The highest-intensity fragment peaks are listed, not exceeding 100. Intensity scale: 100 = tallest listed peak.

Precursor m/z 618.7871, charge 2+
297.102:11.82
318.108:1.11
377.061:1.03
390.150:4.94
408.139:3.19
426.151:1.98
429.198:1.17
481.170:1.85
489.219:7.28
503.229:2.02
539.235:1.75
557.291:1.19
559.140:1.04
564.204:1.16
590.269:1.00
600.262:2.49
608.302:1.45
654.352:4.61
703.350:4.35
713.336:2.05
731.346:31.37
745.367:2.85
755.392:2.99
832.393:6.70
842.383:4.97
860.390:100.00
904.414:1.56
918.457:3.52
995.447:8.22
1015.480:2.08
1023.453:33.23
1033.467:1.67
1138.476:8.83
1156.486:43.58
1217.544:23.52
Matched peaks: nothing assigned
Suggested sequence: not identified
Observed mass: 1235.560 Da

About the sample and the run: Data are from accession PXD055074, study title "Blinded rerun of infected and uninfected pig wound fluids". The analysed material came from Sus scrofa domesticus. The sample: material: wound fluid from dressing; time: 24 hours post infection (day 1); extract: endogenous peptides (30 kDa filtrate). Proteins were cut into peptides with trypsin. The mass spectrometer used for acquisition was timsTOF HT.